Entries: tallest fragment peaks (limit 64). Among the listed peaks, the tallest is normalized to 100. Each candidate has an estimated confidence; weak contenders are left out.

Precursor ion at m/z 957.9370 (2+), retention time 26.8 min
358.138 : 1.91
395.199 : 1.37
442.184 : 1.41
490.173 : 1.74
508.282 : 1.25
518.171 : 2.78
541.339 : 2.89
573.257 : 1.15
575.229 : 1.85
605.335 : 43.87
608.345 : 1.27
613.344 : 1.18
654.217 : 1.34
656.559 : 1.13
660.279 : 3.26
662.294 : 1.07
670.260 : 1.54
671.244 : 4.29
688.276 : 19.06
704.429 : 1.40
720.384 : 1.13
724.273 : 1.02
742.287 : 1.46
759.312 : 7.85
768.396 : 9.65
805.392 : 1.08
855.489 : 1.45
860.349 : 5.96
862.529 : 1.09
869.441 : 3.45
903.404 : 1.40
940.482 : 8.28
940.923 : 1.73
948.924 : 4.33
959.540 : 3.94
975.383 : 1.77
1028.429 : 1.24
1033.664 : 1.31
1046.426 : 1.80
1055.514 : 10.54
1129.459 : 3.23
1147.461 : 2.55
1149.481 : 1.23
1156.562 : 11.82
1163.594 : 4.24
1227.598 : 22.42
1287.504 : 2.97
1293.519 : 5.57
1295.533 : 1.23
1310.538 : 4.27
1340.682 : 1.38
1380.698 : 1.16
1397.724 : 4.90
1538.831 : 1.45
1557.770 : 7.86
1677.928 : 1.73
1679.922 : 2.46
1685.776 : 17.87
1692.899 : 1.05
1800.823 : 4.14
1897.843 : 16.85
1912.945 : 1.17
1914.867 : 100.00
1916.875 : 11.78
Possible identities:
#1 NN[Deamidated]QC[Carbamidomethyl]GIATDATYPIM[Oxidation]TK [more likely than not]
#2 NNQ[Deamidated]C[Carbamidomethyl]GIATDATYPIM[Oxidation]TK [less likely]
#3 N[Deamidated]NQC[Carbamidomethyl]GIATDATYPIM[Oxidation]TK [less likely]
Fragment annotation (top candidate): 1914.87 -> p; 605.34 -> y5; 1227.60 -> y11; 688.28 -> b6; 1685.78 -> y15; 1156.56 -> y10; 1055.51 -> y9; 768.40 -> y6; 940.48 -> y8; 759.31 -> b7; 1293.52 -> b12-NH3; 948.92 -> p-H2O++; 671.24 -> b6-NH3; 1310.54 -> b12; 1163.59 -> y11-CH4SO; 1800.82 -> y16; 869.44 -> y7; 660.28 -> a6; 1129.46 -> b11-H2O; 541.34 -> y5-CH4SO; 518.17 -> b4; 1147.46 -> b11; 358.14 -> b3; 1046.43 -> b10; 975.38 -> b9; 490.17 -> a4; 670.26 -> b6-H2O; 742.29 -> b7-NH3; 1340.68 -> y12; 395.20 -> y3; 508.28 -> y4

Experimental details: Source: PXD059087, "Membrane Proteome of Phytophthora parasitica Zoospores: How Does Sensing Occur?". Derived from Phytophthora nicotianae. Protein digestion was performed with trypsin. MS used: timsTOF Pro.